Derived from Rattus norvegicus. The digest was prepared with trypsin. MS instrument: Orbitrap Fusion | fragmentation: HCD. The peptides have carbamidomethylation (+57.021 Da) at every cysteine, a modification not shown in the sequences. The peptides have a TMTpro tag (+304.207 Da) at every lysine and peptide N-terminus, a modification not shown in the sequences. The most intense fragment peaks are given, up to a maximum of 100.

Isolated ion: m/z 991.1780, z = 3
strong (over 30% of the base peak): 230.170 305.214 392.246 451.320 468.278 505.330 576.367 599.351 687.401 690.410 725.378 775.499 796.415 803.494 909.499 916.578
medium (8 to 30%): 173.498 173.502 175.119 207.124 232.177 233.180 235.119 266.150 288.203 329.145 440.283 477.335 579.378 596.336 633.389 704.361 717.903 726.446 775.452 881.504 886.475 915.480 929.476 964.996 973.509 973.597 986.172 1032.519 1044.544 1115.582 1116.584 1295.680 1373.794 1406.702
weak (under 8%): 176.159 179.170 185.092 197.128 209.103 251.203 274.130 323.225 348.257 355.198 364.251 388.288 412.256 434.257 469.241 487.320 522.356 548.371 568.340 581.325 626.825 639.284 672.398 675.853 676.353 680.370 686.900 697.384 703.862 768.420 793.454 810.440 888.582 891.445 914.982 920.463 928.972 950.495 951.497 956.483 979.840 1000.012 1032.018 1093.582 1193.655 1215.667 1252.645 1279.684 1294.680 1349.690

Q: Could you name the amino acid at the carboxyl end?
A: That is lysine (K).

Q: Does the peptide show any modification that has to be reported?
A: The answer is no.

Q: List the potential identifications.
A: YQEALPSVANSTGPHAASCFGAK
Certainty: 99%
Close rivals: none

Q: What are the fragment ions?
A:
y1+ 451.320
y2+ 522.356
y3+ 579.378
y4+ 726.446
y5+ 886.475
y6+ 973.509
y7+ 1044.544
y8+ 1115.582
y9+ 1252.645
y9++ 626.825
y10+ 1349.690
y11++ 703.862
y18++ 1032.018
b1+ 468.278
b2+ 596.336
b3+ 725.378
b4+ 796.415
b5+ 909.499
b7+ 1093.582
b15++ 928.972
b17++ 1000.012
y2-NH3+ 505.330
y6-NH3+ 956.483
b15-NH3++ 920.463
a1+ 440.283
a2+ 568.340
a3+ 697.384
a4+ 768.420
a5+ 881.504
internal QEA 329.145
internal PSVA 355.198
internal PSVAN 469.241
whole tag 305.214
y11++ 13C 704.361
y8+ 13C 1116.584